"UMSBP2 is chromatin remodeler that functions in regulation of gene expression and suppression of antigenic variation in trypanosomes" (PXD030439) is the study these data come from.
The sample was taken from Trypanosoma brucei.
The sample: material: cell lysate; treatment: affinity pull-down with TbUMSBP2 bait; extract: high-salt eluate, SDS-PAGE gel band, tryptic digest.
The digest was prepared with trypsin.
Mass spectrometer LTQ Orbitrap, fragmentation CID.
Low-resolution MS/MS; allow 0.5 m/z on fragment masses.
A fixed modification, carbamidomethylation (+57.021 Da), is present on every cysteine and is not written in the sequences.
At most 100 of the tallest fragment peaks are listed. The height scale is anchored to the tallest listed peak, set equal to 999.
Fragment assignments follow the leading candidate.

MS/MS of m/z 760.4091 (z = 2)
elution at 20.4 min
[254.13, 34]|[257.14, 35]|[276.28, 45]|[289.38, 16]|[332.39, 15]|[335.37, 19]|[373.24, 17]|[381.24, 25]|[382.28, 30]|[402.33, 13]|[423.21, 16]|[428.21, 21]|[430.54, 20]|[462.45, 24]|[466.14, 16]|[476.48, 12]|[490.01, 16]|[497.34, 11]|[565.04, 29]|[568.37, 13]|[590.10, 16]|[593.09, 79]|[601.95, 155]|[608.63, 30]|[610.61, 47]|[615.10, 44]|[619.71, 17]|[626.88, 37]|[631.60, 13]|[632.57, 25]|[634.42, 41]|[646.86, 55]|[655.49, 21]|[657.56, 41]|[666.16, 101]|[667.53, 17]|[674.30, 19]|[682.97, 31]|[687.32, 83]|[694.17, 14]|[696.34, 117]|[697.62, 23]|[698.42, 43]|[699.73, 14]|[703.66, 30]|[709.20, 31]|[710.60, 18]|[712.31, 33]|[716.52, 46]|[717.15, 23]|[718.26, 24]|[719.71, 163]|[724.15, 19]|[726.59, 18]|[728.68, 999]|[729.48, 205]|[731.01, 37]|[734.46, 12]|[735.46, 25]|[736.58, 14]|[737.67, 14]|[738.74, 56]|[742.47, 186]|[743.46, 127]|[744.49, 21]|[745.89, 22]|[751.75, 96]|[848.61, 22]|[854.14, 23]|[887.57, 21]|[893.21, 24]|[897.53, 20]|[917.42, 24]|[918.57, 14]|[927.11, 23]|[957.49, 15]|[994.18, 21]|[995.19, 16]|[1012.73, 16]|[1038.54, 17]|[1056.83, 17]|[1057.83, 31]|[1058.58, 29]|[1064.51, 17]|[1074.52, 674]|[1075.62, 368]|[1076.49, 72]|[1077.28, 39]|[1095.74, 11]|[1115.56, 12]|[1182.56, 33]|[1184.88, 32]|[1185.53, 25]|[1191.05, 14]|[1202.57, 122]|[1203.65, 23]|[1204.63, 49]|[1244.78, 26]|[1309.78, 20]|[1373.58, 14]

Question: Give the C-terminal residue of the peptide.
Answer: K, that is, lysine.

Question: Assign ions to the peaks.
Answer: 276.28: y2; 428.21: b3-H2O; 462.45: y4; 601.95: y11++; 634.42: y6; 655.49: b5-NH3; 666.16: y12++; 687.32: b12++; 735.46: y7; 736.58: y7 M+1; 751.75: precursor-H2O++; 848.61: y8; 1058.58: b9; 1074.52: y10; 1075.62: y10 M+1; 1202.57: y11; 1203.65: y11 M+1; 1244.78: b11

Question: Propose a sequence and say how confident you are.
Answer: (ac)-M(ox)KKPELTATSVEK
Confidence in the match: 99%
Alternatives: n/a

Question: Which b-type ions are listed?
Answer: b9, b11 and b12.

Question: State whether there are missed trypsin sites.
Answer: Number missed: 1, directly after K2.

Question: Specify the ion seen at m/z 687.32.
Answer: That peak, m/z 687.32, is b12++: the first 12 residues (MKKPELTATSVE), charge 2+.

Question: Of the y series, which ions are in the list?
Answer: y2, y4, y6, y7, y8, y10, y11 and y12.